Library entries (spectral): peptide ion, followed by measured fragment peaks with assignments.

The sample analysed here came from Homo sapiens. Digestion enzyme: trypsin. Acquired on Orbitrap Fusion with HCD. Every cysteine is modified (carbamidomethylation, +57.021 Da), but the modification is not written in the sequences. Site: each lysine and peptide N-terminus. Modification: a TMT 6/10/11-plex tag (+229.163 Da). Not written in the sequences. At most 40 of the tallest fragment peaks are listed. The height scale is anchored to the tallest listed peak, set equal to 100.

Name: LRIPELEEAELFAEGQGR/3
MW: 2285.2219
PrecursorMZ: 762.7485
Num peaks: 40
120.081 14 Imm-F
175.119 8 y1
226.260 8
230.170 26 intact tag
250.182 8 b2(2+)
258.090 12
376.275 21
417.220 18 y4
419.771 10 b5(2+)
433.262 100
489.370 14
489.804 34
490.300 17
532.347 14
540.833 14 b7(2+)
546.347 28
591.356 12
595.410 10 b3-17
605.354 25 b8(2+)
617.299 23 y6
640.871 15 b9(2+)
660.889 9
675.389 7
691.392 8
705.395 29 b10(2+)
709.444 30
749.433 8
764.368 29 y7
821.501 12 b5-17
824.469 19
865.519 22
877.449 15 y8
937.557 12
978.598 13
1065.086 8
1066.567 8
1077.530 9 y10
1091.682 15
1194.641 20
1409.782 7 b10
Chance of being right: 99%

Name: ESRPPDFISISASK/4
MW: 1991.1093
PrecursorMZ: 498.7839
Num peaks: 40
120.080 35 Imm-F
136.075 59
159.076 13 int(SA)
173.128 12
175.119 10
226.270 21
230.170 49 intact tag
248.181 15
251.102 9
345.196 11
376.275 67 y1
433.296 81
456.242 90 b6(2+)
458.280 14
463.307 100 y2
507.761 15
527.301 13
529.776 52 b7(2+)
530.760 19
534.346 31 y3
544.752 25
545.322 33
564.332 9
572.319 33
585.320 12 b3-17
586.317 30 b8(2+)
603.363 12 y4-18
607.838 12
614.834 9
615.835 46
620.828 49 b9-18(2+)
621.353 42
629.833 67 b9(2+)
658.392 10
665.328 10
672.381 18
686.377 10 b10(2+)
720.892 15 b11-18(2+)
788.371 23
951.439 28
Chance of being right: 99%

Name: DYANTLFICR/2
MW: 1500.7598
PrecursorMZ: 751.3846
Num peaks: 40
120.080 35 Imm-F
133.042 9 Imm-C(cam)
136.075 18 Imm-Y
158.093 8 y1-17
175.118 44 y1
188.159 12
230.169 100 intact tag
233.128 10
248.180 43
273.212 14
315.258 9
318.121 22 y2-17
335.150 9 y2
343.253 12
344.123 32
345.196 38 b1
354.107 10
362.134 16
372.118 26
376.275 36
389.143 13
390.129 16
500.174 10
505.319 8
508.256 13 b2
562.341 21
579.293 13 b3
693.336 24 b4
725.399 18
776.372 11 b5-18
794.386 37 b5
822.454 50
889.458 10 b6-18
907.469 31 b6
994.509 12 y8
1054.538 17 b7
1157.576 36 y9
1272.596 10
1343.652 11
1344.640 37
Chance of being right: 99%